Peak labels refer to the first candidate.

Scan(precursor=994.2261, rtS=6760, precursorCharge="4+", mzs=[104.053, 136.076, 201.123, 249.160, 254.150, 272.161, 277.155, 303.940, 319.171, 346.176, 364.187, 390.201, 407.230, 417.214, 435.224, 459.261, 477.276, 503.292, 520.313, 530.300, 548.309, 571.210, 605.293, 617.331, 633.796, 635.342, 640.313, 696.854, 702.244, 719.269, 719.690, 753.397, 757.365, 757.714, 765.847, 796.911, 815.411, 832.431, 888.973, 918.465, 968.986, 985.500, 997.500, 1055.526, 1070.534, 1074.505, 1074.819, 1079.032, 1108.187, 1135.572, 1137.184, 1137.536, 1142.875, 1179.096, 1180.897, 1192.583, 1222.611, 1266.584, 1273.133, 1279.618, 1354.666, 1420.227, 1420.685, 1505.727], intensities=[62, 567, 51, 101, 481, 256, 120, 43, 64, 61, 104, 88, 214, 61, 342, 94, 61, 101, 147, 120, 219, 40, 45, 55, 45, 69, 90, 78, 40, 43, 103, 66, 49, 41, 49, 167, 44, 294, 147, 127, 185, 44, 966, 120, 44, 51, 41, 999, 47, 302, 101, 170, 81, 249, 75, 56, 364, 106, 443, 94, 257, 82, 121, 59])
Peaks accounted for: 104.053 [immonium M] | 136.076 [immonium Y] | 201.123 [internal SL] | 249.160 [internal LY-CO] | 254.150 [b3-H2O] | 272.161 [b3] | 277.155 [internal LY] | 319.171 [y3] | 346.176 [internal SLY-H2O] | 364.187 [internal SLY] | 407.230 [a4] | 417.214 [b4-H2O] | 435.224 [b4] | 477.276 [internal SLYL] | 503.292 [y5] | 520.313 [a5] | 530.300 [b5-H2O] | 548.309 [b5] | 617.331 [b6-H2O] | 635.342 [b6] | 640.313 [y12++] | 696.854 [y13++] | 719.690 [y20+++] | 753.397 [y14++] | 796.911 [y15++] | 815.411 [y23+++] | 832.431 [y16++] | 888.973 [y17++] | 918.465 [y9] | 968.986 [y18++] | 997.500 [y19++] | 1055.526 [y10] | 1079.032 [y20++] | 1135.572 [y21++] | 1142.875 [y32+++] | 1179.096 [y22++] | 1192.583 [y11] | 1222.611 [y23++] | 1266.584 [b12] | 1273.133 [y24++] | 1279.618 [y12] | 1354.666 [y25++] | 1505.727 [y28++]
Match: ASLYLSTNNGNMYTSSLYGC[Carbamidomethyl]LASLLSHHSAQELAGSR - 99%
Modified residues: carbamidomethylation on C20; Formula: C169H265N49O58S2; Calculated monoisotopic mass: 3972.8734 Da; Precursor mass error: +0.5 ppm; Share of listed intensity explained: 86%; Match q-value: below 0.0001; Protein match: Hydroxymethylglutaryl-CoA synthase, mitochondrial (Hmgcs2, P54869); Position in protein: 370-406; Protein's organism: Mus musculus; Precursor neutral mass: 3972.875 Da

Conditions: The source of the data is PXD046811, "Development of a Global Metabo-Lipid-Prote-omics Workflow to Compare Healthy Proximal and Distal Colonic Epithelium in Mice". The sample analysed here came from Mus musculus. Recorded for this sample: genotype: wild type; health: healthy. Proteins were cut into peptides with trypsin. Acquired on Q Exactive HF-X with HCD.